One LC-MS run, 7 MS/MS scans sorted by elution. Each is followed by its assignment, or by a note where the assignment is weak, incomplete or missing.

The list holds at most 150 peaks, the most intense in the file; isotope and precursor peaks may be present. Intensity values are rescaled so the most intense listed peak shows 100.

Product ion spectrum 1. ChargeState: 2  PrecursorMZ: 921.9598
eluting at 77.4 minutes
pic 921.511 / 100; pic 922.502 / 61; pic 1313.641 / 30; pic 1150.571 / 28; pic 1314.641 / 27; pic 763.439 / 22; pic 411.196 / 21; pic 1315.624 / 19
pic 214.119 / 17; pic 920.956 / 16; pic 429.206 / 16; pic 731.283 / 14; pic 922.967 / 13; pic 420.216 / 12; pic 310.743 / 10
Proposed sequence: VNNTVYDTGNPKDYLK isolated at M+2 [high]
PTMs: none
Calculated mass: 1839.9003 Da
Source protein: UTP--glucose-1-phosphate uridylyltransferase (galF, O67602)
Stretches of unproven order: V1-N2, N3-T4, D7-N10, P11-K16
Fragment matches: {"214.119": "b2", "411.196": "b4-H2O", "429.206": "b4", "763.439": "y6", "920.956": "precursor^2", "1150.571": "y10", "1313.641": "y11", "1314.641": "y11 13C"}

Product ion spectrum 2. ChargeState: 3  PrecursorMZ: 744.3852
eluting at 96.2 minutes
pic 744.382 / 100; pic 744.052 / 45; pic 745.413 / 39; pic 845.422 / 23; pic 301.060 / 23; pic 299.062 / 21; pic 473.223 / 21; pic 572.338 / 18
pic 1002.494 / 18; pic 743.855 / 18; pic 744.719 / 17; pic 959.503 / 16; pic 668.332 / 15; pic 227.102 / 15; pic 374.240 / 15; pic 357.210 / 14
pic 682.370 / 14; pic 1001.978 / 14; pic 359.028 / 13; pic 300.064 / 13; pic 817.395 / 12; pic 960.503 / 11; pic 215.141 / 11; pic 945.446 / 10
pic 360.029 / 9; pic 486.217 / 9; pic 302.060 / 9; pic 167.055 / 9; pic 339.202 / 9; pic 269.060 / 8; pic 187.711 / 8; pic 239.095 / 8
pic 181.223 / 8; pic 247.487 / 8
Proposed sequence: KVIEKDDTVDELYHQLER isolated at M+1 [moderate]
Fragment matches: {"357.210": "b6^2", "682.370": "y5", "845.422": "y6", "945.446": "y15^2", "1001.978": "y16^2"}

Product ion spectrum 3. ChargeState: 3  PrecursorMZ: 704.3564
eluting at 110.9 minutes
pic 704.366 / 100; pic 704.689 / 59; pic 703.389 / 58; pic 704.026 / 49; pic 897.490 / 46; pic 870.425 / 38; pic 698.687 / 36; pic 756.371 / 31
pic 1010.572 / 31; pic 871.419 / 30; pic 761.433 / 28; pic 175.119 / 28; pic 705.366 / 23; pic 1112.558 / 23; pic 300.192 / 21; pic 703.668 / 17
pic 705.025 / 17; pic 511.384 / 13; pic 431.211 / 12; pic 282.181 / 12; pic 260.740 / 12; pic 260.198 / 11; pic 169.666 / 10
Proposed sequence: VIRNEEELEKNFESAFR isolated at M+1 [moderate] or VIRNEEELEKN(+0.98)FESAFR [very low]
The 1 Da shift has two readings: isotope or deamidation.
Source protein: Biotin carboxylase (accC2, O67449)
Fragment matches for the first candidate: {"175.119": "y1", "704.026": "precursor^3", "704.366": "precursor^3 13C", "756.371": "y6", "870.425": "b7", "1112.558": "b9"}

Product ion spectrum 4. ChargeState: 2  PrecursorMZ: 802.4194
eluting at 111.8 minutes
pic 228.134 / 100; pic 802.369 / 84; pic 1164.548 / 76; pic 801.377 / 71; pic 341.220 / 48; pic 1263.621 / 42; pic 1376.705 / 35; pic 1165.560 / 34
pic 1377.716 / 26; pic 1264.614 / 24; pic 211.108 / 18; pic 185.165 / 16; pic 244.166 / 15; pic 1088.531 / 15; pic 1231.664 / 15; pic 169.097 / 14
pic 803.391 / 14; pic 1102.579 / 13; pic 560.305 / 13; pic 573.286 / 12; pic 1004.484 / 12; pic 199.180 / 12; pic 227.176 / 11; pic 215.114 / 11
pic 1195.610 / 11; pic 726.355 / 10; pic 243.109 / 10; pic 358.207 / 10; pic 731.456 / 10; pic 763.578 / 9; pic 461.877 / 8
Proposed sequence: VQLVGD(+57.02)DLFTTNPK [very low] or VQLVGDD(+57.02)LFTTNPK [very low]
The peaks do not settle the modification site.
Fragment matches for the first candidate: {"211.108": "b2-NH3", "228.134": "b2", "244.166": "y2", "341.220": "b3", "358.207": "y3", "560.305": "y5", "1164.548": "y10", "1165.560": "y10 13C", "1263.621": "y11", "1264.614": "y11 13C", "1376.705": "y12", "1377.716": "y12 13C"}

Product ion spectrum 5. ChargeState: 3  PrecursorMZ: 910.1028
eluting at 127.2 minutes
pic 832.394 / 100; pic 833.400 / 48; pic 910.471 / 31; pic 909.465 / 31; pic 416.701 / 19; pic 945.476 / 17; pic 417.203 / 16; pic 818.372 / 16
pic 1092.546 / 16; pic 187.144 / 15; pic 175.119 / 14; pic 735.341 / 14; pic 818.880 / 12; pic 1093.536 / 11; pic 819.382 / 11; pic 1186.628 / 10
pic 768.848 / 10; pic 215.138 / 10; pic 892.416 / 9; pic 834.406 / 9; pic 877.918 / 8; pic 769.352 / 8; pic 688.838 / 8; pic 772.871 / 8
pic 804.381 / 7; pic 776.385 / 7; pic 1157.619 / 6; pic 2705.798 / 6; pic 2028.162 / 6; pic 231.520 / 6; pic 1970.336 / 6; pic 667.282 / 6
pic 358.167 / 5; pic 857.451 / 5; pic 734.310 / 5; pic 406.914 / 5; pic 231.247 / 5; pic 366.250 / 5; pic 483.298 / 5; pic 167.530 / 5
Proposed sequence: TIKDVYHQEFDC(+57.02)VFIPGGYAPDR isolated at M+1 [high]
PTMs: carbamidomethylation on C12
Calculated mass: 2726.2799 Da
Source protein: Protease I (pfpI, O66869)
Stretches of unproven order: T1-I2, K3-H7, Q8-C12, G17-D22
Fragment matches: {"175.119": "y1", "187.144": "a2", "215.138": "b2", "416.701": "y8^2", "417.203": "y8^2 13C", "735.341": "y7", "768.848": "b12^2", "769.352": "b12^2 13C", "818.372": "b13^2", "818.880": "b13^2 13C", "819.382": "b13^2 13C2", "832.394": "y8", "833.400": "y8 13C", "834.406": "y8 13C2", "857.451": "b7", "945.476": "y9", "1092.546": "y10"}

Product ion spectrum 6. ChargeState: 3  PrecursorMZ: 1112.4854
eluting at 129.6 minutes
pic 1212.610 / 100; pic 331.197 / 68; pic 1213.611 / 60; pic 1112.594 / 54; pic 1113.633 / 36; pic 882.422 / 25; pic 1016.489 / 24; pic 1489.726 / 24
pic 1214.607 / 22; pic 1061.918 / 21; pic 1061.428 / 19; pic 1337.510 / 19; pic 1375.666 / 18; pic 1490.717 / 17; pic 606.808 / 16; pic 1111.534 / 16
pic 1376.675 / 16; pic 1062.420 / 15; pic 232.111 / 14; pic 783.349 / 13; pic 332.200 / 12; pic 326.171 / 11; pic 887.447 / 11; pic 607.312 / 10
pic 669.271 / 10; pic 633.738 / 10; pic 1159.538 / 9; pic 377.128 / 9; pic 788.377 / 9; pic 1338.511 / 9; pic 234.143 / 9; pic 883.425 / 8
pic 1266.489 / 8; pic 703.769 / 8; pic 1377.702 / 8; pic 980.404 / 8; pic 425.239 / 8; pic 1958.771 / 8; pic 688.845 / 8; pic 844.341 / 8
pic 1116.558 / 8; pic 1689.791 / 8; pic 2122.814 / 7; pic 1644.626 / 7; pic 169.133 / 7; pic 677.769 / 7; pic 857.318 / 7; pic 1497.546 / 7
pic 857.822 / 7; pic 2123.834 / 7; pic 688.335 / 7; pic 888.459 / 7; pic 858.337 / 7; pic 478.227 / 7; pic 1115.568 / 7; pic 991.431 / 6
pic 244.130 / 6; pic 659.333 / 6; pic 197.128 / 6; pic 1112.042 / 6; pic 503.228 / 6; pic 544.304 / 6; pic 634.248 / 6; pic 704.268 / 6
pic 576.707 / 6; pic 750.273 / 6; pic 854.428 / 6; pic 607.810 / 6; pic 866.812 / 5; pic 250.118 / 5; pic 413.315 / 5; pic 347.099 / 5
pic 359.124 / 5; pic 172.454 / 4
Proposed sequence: C(+57.02)VDKPEDFC(+57.02)DAC(+57.02)FSLNYPVEVEDNVPSK isolated at M+2 [very high]
PTMs: carbamidomethylation on C1, carbamidomethylation on C9 and carbamidomethylation on C12
Calculated mass: 3332.4312 Da
Source protein: Amidophosphoribosyltransferase (purF, O67236)
Stretches of unproven order: C1-K4, P5-D7, C9-D10, S14-L15, N24-V25, S27-K28
Fragment matches: {"169.133": "internal-PV-CO", "197.128": "internal-PV", "232.111": "a2", "234.143": "y2", "244.130": "internal-DK", "326.171": "internal-PVE", "331.197": "y3", "332.200": "y3 13C", "347.099": "internal-C(+57.02)DA", "425.239": "internal-PVEV", "478.227": "internal-SLNY", "503.228": "b4", "544.304": "y5", "606.808": "y11^2", "607.312": "y11^2 13C", "607.810": "y11^2 13C2", "633.738": "b10^2", "659.333": "y6", "669.271": "b11^2", "688.335": "y12^2", "788.377": "y7", "844.341": "b7", "857.318": "b14-H2O^2", "857.822": "b14-H2O^2 13C", "887.447": "y8", "991.431": "b8", "1016.489": "y9", "1061.428": "b17^2", "1115.568": "y10", "1212.610": "y11", "1213.611": "y11 13C", "1214.607": "y11 13C2", "1266.489": "b10", "1337.510": "b11", "1338.511": "b11 13C", "1375.666": "y12", "1376.675": "y12 13C", "1489.726": "y13", "1497.546": "b12", "1644.626": "b13", "1958.771": "b16"}

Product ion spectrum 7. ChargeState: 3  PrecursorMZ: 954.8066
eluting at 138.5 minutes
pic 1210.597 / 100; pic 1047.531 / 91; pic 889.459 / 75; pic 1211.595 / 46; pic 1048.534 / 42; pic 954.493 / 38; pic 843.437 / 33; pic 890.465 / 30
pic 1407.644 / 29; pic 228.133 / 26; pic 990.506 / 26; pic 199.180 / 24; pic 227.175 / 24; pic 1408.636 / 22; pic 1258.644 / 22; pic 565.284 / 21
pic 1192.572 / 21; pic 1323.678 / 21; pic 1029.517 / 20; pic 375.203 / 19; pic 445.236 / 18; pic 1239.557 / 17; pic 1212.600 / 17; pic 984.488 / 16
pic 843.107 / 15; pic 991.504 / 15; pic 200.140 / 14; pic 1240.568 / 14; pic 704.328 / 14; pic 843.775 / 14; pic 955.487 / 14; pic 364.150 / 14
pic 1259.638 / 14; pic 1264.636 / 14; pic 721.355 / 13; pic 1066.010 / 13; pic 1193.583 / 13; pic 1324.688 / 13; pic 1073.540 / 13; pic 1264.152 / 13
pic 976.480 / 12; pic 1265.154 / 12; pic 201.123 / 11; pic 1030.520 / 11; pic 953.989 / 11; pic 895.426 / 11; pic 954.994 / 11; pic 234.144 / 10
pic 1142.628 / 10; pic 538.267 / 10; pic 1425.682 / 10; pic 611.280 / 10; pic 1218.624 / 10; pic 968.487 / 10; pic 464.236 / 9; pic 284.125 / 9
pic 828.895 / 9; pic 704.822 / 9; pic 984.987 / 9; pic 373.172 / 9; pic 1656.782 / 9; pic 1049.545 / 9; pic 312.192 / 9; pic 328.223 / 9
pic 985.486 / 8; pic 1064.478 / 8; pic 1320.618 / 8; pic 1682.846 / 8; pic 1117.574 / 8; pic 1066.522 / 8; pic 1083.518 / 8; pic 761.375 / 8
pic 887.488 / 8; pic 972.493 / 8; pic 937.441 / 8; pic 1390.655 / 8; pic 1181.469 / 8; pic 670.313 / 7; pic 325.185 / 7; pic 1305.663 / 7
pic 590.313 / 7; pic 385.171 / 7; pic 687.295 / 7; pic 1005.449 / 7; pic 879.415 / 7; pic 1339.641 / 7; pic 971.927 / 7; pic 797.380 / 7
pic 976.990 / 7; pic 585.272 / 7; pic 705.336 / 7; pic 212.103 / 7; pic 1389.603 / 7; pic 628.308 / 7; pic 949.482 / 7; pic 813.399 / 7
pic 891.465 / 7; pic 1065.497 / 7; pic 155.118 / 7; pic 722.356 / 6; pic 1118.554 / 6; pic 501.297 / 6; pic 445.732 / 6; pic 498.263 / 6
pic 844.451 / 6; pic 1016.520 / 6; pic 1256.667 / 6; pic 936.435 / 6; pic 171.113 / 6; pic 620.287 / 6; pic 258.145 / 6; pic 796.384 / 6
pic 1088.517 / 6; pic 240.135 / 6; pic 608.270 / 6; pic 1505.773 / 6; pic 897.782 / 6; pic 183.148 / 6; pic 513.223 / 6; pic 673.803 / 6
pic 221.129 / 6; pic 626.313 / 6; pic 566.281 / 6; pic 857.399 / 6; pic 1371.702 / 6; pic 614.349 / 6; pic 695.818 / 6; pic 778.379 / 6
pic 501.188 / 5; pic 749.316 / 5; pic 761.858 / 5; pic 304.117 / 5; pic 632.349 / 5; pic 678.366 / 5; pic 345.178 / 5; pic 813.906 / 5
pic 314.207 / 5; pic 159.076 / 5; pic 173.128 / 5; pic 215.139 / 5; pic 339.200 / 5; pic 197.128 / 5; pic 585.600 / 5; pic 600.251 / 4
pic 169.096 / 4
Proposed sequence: LITFDMGGTSTDVSLIYGTPNITTESK isolated at M+1 [very high]
PTMs: none
Calculated mass: 2860.4052 Da
Source protein: N-methylhydantoinase A (hyuA, O66925)
Stretches of unproven order: F4-D5, G8-T9, S10-D12, V13-L15, P20-N21, T24-E25, S26-K27
Fragment matches: {"159.076": "internal-GT", "173.128": "internal-SL-CO", "197.128": "internal-IT-H2O", "199.180": "a2", "200.140": "internal-NI-CO", "201.123": "internal-SL", "212.103": "internal-PN", "215.139": "internal-IT", "227.175": "b2", "228.133": "internal-NI", "234.144": "y2", "314.207": "internal-SLI", "325.185": "internal-PNI", "328.223": "b3", "345.178": "y3-H2O", "364.150": "internal-TFD", "445.236": "y8^2", "464.236": "y4", "565.284": "y5", "590.313": "b5", "678.366": "y6", "721.355": "b6", "722.356": "b6 13C", "778.379": "b7", "889.459": "y8", "890.465": "y8 13C", "891.465": "y8 13C2", "936.435": "b9", "937.441": "b9 13C", "972.493": "y9-H2O", "990.506": "y9", "991.504": "y9 13C", "1029.517": "y10-H2O", "1030.520": "y10-H2O 13C", "1047.531": "y10", "1048.534": "y10 13C", "1049.545": "y10 13C2", "1192.572": "y11-H2O", "1193.583": "y11-H2O 13C", "1210.597": "y11", "1211.595": "y11 13C", "1212.600": "y11 13C2", "1239.557": "b12", "1240.568": "b12 13C", "1305.663": "y12-H2O", "1320.618": "b13-H2O", "1323.678": "y12", "1324.688": "y12 13C", "1407.644": "b14-H2O", "1408.636": "b14-H2O 13C", "1505.773": "y14-H2O"}

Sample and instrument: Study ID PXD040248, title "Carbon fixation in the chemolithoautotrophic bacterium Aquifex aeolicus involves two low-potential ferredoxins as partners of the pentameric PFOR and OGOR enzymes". Species sampled: Aquifex aeolicus. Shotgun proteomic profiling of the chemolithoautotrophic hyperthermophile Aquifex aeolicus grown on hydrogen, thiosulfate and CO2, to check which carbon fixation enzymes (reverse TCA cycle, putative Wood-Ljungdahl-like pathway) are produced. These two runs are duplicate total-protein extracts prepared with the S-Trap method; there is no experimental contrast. Conditions of this sample: strain: VF5; material: cells; medium: SME mineral medium with H2/CO2 and thiosulfate; time: late exponential phase; extract: soluble fraction. Enzyme: trypsin. Data were collected with HCD fragmentation on Q Exactive.